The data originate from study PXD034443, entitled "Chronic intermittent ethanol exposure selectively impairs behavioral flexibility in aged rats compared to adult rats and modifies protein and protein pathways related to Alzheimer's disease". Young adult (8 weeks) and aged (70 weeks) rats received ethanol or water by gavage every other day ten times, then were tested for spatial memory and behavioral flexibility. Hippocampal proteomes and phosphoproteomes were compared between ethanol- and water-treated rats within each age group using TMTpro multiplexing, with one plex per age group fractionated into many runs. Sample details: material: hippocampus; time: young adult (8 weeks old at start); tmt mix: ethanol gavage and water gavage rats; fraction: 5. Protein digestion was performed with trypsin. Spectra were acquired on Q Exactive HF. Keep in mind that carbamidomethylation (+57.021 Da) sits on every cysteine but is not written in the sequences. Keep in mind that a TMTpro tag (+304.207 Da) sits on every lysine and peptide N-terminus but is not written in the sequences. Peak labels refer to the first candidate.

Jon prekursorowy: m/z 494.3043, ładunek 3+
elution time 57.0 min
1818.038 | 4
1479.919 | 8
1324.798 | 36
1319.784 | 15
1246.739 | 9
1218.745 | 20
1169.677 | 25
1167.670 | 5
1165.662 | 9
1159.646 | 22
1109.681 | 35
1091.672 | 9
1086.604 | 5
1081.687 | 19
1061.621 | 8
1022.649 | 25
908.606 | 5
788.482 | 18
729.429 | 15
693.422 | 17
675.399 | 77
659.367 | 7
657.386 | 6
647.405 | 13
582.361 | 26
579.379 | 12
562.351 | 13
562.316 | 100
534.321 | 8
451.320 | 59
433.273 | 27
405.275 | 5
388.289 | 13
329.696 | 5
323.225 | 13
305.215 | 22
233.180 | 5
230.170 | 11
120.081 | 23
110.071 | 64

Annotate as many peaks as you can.
305.215 [whole tag], 405.275 [a1], 433.273 [b1], 451.320 [y1], 534.321 [a2], 562.316 [b2], 562.351 [y2-NH3], 579.379 [y2], 647.405 [a3], 657.386 [b3-H2O], 675.399 [b3], 693.422 [y3], 788.482 [b4]

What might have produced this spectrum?
QELLNQK
Estimated confidence: confident